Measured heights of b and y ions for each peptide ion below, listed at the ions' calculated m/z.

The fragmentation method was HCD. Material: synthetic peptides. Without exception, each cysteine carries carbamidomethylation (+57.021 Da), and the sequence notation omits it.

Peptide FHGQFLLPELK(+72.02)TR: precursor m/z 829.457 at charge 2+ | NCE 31
175.1190, 88 (y1) | 285.1346, 100 (b2) | 342.1561, 34 (b3) | 470.2146, 17 (b4) | 476.2827, 1 (y3) | 589.3668, 10 (y4) | 617.2831, 16 (b5) | 730.3671, 13 (b6) | 742.4008, 2 (b12++) | 755.9225, 9 (y12++)
815.4622, 76 (y6) | 843.4512, 9 (b7) | 928.5462, 32 (y7) | 1069.5465, 14 (b9) | 1188.6987, 17 (y9) | 1316.7572, 10 (y10) | 1373.7787, 69 (y11) | 1483.7944, 1 (b12)

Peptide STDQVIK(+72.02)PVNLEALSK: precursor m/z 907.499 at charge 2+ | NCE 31
147.1128, 41 (y1) | 189.0870, 16 (b2) | 234.1448, 10 (y2) | 304.1139, 12 (b3) | 347.2289, 8 (y3) | 418.2660, 11 (y4) | 432.1725, 34 (b4) | 437.2556, 3 (y8++) | 485.7820, 3 (y9++) | 531.2409, 57 (b5)
547.3086, 13 (y5) | 585.8401, 5 (y10++) | 634.3483, 11 (b11++) | 644.3250, 14 (b6) | 660.3926, 20 (y6) | 734.3881, 2 (b13++) | 774.4356, 10 (y7) | 873.5040, 1 (y8) | 970.5568, 100 (y9) | 1170.6729, 47 (y10)
1267.6892, 1 (b11) | 1283.7570, 28 (y11) | 1382.8253, 7 (y12) | 1667.8850, 1 (b15)

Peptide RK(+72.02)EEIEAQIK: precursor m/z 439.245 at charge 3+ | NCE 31
147.1128, 32 (y1) | 179.1159, 6 (b2++) | 194.6314, 1 (y3++) | 230.1499, 2 (y4++) | 243.6372, 6 (b3++) | 260.1969, 18 (y2) | 308.1585, 8 (b4++) | 351.2133, 3 (y6++) | 357.2245, 20 (b2) | 364.7005, 1 (b5++)
388.2554, 5 (y3) | 429.2218, 1 (b6++) | 459.2926, 37 (y4) | 486.2671, 36 (b3) | 588.3351, 87 (y5) | 615.3097, 100 (b4) | 701.4192, 14 (y6) | 728.3937, 16 (b5) | 830.4618, 2 (y7) | 857.4363, 2 (b6)
1056.5320, 2 (b8)